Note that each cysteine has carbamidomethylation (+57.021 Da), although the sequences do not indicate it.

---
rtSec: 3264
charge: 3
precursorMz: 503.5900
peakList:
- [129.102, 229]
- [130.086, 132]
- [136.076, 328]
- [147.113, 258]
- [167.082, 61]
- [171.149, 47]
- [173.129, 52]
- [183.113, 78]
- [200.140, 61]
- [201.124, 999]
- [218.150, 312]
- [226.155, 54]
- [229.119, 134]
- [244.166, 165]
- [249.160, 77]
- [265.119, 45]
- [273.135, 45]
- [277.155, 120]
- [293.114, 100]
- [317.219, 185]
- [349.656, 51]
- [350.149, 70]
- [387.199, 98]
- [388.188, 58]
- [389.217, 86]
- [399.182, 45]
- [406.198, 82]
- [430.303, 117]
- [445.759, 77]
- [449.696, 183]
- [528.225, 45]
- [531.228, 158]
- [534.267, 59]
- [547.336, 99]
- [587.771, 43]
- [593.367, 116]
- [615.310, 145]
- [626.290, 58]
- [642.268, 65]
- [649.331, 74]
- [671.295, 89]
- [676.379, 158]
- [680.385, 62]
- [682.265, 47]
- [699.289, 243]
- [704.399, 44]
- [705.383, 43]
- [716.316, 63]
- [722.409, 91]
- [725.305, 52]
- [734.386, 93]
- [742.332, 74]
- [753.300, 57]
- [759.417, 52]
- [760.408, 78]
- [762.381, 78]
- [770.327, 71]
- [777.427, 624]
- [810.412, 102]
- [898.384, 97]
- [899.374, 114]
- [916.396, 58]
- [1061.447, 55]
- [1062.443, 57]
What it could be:
  QMRENGAEYLVAK	0.99
Modified residues: none; Chemical formula: C64H105N19O21S; Theoretical neutral mass: 1507.7453 Da; Bonds covered: 7 of 12; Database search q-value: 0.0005; Organism: Fusobacterium nucleatum; Observed mass: 1507.748 Da; Order taken from the database: Q1-G6
Identified fragments: y1 147.113; y2 218.150; y3 317.219; y4 430.303; y5 593.367; y6 722.409; b6 716.316; b8 916.396; y1-H2O 129.102; y1-NH3 130.086; y2-H2O 200.140; y2-NH3 201.124; y6-H2O 704.399; y6-NH3 705.383; b3-NH3 399.182; b4-NH3 528.225; b5-NH3 642.268; b6-NH3 699.289; b6-H2O 2+ 349.656; b6-NH3 2+ 350.149; b7-NH3 770.327; b8-H2O 898.384; b8-NH3 899.374; b8-H2O 2+ 449.696; b9-H2O 1061.447; b9-H2O 2+ 531.228; b10-H2O 2+ 587.771; int YL-CO 249.160; int EY-CO 265.119; int YL 277.155; int EY 293.114; int EYL-H2O 388.188; int EYL 406.198; immonium Y 136.076; b9-H2O isotope 1062.443

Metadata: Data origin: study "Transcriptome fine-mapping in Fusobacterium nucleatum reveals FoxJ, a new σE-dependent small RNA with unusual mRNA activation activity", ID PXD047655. Taxon: Fusobacterium nucleatum subsp. nucleatum ATCC 23726. The sample: strain: ATCC 23726; material: cells; genome: NZ_CP028109.1. Proteins were subjected to digestion with trypsin. The instrument was Orbitrap Fusion, and the fragmentation method was HCD.